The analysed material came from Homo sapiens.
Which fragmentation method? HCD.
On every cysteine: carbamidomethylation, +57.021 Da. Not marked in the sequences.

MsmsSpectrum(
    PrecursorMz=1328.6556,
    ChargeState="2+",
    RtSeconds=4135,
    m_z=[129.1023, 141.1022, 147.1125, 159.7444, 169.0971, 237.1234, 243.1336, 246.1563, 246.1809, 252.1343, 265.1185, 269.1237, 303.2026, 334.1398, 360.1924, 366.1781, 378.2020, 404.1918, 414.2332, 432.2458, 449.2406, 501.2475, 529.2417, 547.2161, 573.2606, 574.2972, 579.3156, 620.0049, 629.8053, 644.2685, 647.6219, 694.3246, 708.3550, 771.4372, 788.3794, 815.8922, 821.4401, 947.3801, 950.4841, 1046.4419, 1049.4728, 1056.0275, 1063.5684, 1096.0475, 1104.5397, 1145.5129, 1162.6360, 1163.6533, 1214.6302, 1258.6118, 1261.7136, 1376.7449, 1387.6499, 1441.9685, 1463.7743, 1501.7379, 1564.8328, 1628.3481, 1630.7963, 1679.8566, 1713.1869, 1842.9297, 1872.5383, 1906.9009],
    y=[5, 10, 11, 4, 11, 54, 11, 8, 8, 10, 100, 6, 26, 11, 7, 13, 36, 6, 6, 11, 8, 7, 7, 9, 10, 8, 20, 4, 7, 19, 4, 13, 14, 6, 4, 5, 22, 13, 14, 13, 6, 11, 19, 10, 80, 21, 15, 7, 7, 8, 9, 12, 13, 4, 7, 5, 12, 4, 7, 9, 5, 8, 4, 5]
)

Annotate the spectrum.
[(147.1125, "y1+"), (246.1809, "y2+"), (303.2026, "y3+"), (432.2458, "y4+"), (579.3156, "y5+"), (708.3550, "y6+"), (821.4401, "y7+"), (950.4841, "y8+"), (1063.5684, "y9+"), (1162.6360, "y10+"), (1261.7136, "y11+"), (1376.7449, "y12+"), (1463.7743, "y13+"), (1564.8328, "y14+"), (1679.8566, "y15+"), (1056.0275, "y19++"), (1104.5397, "y20++"), (265.1185, "b2+"), (378.2020, "b3+"), (449.2406, "b4+"), (129.1023, "y1-H2O+"), (414.2332, "y4-H2O+"), (360.1924, "b3-H2O+"), (237.1234, "a2+"), (141.1022, "int AP-CO"), (169.0971, "int AP"), (243.1336, "int LE"), (252.1343, "int PPG"), (269.1237, "int PGN"), (334.1398, "int FEG"), (366.1781, "int PPGN"), (529.2417, "int PPGNY"), (547.2161, "int PGNYD"), (644.2685, "int PPGNYD")]

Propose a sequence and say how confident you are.
TYIAPPGNYDTSDVVLELEFEGVK (confidence 0.99)

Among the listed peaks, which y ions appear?
y1, y2, y3, y4, y5, y6, y7, y8, y9, y10, y11, y12, y13, y14, y15, y19 and y20.

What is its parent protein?
V-type proton ATPase catalytic subunit A (ATP6V1A, P38606), residues 177 to 200.